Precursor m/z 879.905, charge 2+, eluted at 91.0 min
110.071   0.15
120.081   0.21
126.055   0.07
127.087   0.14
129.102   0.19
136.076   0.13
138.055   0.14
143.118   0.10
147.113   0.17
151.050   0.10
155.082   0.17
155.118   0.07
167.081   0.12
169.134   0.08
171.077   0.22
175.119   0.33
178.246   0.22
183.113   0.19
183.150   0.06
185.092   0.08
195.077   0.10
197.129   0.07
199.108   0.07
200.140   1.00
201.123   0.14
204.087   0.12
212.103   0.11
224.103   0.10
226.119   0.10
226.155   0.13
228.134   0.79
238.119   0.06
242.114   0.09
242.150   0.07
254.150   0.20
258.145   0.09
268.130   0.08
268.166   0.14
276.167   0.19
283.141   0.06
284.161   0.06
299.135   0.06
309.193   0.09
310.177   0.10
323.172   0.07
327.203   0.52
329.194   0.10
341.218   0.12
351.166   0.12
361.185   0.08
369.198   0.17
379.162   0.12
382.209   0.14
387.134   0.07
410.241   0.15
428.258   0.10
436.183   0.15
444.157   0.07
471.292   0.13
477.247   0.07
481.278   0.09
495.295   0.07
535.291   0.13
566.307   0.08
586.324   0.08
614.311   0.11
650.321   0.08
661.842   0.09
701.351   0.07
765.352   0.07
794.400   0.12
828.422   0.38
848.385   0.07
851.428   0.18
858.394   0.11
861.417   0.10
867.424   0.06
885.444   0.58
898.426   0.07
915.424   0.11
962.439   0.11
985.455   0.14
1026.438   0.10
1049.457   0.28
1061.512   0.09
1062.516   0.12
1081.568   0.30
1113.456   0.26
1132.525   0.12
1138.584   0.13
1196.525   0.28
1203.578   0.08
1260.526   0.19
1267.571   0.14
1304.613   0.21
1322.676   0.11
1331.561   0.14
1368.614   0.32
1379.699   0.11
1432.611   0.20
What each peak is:
147.113  y1
535.291  y4
650.321  y5
765.352  y6
1113.456  y9
1260.526  y10
1331.561  y11
1432.611  y12
228.134  b2
327.203  b3
129.102  y1-H2O
258.145  y2-NH3
471.292  y4-CH4SO
586.324  y5-CH4SO
701.351  y6-CH4SO
848.385  y7-CH4SO
1049.457  y9-CH4SO
1196.525  y10-CH4SO
1267.571  y11-CH4SO
1368.614  y12-CH4SO
309.193  b3-H2O
310.177  b3-NH3
410.241  b4-H2O
481.278  b5-H2O
200.140  a2
120.081  Imm-F
Top hit: NLVTAFSNM[Oxidation]DDM[Oxidation]LQK (confidence 0.99)
Formula: C73H119N19O27S2; Theoretical neutral mass: 1757.7964 Da; Intensity explained: 38%; Protein: Collagen alpha-1(XV) chain (COL15A1, P39059); Residues: 1133-1147; Organism: Homo sapiens; Precursor neutral mass: 1757.795 Da

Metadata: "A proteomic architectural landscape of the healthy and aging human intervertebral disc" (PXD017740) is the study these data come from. In terms of species, the sample is from Homo sapiens. The peptides come from proteins digested with trypsin. Instrument: Orbitrap Fusion Lumos; fragmentation: HCD.